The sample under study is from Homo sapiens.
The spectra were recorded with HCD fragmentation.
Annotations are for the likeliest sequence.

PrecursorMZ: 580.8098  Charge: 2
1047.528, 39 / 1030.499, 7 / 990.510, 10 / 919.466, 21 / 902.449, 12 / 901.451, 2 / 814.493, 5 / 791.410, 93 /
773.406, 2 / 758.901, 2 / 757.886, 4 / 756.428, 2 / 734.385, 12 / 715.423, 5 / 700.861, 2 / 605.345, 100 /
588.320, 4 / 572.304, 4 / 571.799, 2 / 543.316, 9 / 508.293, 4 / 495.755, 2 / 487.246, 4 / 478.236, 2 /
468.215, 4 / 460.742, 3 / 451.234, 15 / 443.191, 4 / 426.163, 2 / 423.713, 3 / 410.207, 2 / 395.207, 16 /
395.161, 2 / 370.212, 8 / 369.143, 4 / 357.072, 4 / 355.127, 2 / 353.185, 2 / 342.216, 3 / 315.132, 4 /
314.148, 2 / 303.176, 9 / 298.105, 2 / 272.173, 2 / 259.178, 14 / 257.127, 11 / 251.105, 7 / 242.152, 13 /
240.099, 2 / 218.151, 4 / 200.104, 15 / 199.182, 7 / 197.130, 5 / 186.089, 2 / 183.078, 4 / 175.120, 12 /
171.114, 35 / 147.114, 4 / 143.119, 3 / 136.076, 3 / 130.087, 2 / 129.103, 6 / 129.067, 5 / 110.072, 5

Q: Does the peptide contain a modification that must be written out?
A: No, there is none to report.

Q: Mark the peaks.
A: {"y1 +R": 175.120, "y3 +GY": 395.207, "y4 +L": 508.293, "y5 +P": 605.345, "y5++": 303.176, "y6 +E": 734.385, "y7 +G": 791.410, "y8 +Q": 919.466, "y9 +A": 990.510, "y9++": 495.755, "y10 +G": 1047.528, "b2 +IG": 171.114, "b3 +A": 242.152, "b4 +Q": 370.212, "y5-NH3": 588.320, "y7-H2O": 773.406, "y8-H2O": 901.451, "y8-NH3": 902.449, "y8-H2O++": 451.234, "y9-NH3++": 487.246, "y10-NH3": 1030.499, "b4-NH3": 353.185, "b5-NH3": 410.207, "a2": 143.119, "a4": 342.216, "internal GA": 129.067, "internal QG": 186.089, "internal AQ": 200.104, "internal GAQ": 257.127, "internal GAQG": 314.148, "internal QGE": 315.132, "Imm-Y": 136.076}

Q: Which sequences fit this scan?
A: {"IGAQGEPLGYR": "confident, 99%"}

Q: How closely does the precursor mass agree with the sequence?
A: The expected m/z is 580.8066, making the error +5.6 ppm.

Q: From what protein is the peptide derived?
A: Catenin beta-1 (CTNNB1, P35222), residues 700 to 710.

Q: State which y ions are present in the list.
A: y1, y3, y4, y5, y6, y7, y8, y9 and y10.

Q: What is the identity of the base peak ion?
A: Ion: y5. m/z: 605.345. Corresponds to the last 5 residues (PLGYR), charge 1+.